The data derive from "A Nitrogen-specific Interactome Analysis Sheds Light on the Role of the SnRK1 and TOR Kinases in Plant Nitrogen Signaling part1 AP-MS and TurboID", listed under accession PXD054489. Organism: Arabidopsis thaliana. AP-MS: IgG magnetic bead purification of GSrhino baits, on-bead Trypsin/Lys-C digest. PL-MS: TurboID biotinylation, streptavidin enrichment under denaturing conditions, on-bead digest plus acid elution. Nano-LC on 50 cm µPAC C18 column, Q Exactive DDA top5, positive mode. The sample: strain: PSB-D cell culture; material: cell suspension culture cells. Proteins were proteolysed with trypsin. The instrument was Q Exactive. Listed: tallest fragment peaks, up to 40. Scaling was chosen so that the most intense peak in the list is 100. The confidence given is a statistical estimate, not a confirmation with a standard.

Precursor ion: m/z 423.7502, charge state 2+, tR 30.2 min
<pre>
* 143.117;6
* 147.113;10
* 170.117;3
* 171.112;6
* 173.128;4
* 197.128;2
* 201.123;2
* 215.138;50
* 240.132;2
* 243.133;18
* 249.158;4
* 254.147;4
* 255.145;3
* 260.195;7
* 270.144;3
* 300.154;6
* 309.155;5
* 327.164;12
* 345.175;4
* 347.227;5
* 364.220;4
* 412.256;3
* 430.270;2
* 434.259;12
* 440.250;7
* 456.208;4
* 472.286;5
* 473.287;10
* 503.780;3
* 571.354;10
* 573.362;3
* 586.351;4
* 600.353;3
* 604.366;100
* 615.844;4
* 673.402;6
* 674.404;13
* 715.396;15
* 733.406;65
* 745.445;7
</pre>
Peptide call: LEGLSSIK
ID confidence: 0.99
Mods: none; Precursor mass error: +0.0 ppm; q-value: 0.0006
Peak labels:
<pre>
* 143.117;6 (GL-CO internal)
* 147.113;10 (y1)
* 170.117;3 (?)
* 171.112;6 (GL internal)
* 173.128;4 (LS-CO internal)
* 197.128;2 (?)
* 201.123;2 (LS internal)
* 215.138;50 (a2)
* 240.132;2 (?)
* 243.133;18 (b2)
* 249.158;4 (?)
* 254.147;4 (?)
* 255.145;3 (?)
* 260.195;7 (y2)
* 270.144;3 (?)
* 300.154;6 (b3)
* 309.155;5 (?)
* 327.164;12 (?)
* 345.175;4 (GLSS internal)
* 347.227;5 (y3)
* 364.220;4 (?)
* 412.256;3 (?)
* 430.270;2 (?)
* 434.259;12 (y4)
* 440.250;7 (?)
* 456.208;4 (?)
* 472.286;5 (?)
* 473.287;10 (?)
* 503.780;3 (?)
* 571.354;10 (?)
* 573.362;3 (?)
* 586.351;4 (y6-H2O)
* 600.353;3 (?)
* 604.366;100 (y6)
* 615.844;4 (?)
* 673.402;6 (?)
* 674.404;13 (?)
* 715.396;15 (y7-H2O)
* 733.406;65 (y7)
* 745.445;7 (?)
</pre>